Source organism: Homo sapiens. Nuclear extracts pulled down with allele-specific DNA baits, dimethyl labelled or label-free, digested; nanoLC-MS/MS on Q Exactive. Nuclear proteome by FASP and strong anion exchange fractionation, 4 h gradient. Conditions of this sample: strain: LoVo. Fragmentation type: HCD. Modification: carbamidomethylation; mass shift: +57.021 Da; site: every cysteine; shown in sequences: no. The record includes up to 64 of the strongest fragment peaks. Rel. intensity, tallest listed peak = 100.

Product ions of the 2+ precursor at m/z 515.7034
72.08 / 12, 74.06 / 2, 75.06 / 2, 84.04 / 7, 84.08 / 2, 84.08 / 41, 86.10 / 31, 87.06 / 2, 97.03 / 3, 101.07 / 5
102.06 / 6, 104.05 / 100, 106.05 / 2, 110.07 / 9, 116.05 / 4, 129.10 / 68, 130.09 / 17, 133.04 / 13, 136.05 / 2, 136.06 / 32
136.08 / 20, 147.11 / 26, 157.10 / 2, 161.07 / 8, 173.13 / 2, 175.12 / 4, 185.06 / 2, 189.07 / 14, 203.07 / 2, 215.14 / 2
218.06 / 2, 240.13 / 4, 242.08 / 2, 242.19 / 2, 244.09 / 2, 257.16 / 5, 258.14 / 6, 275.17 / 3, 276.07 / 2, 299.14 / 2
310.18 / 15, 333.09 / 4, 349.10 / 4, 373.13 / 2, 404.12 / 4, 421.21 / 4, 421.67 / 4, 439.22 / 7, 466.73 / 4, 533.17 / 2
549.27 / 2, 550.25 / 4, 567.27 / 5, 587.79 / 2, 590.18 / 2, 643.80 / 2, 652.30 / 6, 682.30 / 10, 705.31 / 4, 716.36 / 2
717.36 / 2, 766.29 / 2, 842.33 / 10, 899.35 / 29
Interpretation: MGCDQEYK 99%
Formula: C41H63N11O16S2
Theoretical neutral mass: 1029.3896 Da
Precursor mass error: +2.6 ppm
Backbone bonds with an ion: 7 of 7
Source protein: U5 small nuclear ribonucleoprotein 200 kDa helicase (SNRNP200, O75643)
Residues: 2114-2121
Residues the ladder does not order: none
Labelled peaks: 104.05: imm M; 129.10: y1-H2O; 84.08: imm K-NH3; 899.35: y7; 147.11: y1; 136.08: imm Y; 130.09: y1-NH3; 310.18: y2; 189.07: b2; 133.04: imm C(cam); 682.30: y5; 842.33: y6; 161.07: a2; 84.04: imm E-H2O; 439.22: y3; 102.06: imm E; 567.27: y4; 101.07: imm Q; 421.21: y3-H2O; 333.09: GCD internal; 550.25: y4-NH3; 349.10: b3; 421.67: y6^2+; 404.12: CDQ internal; 218.06: GC internal; 373.13: DQE internal; 533.17: CDQE internal; 244.09: DQ internal; 276.07: CD internal; 549.27: y4-H2O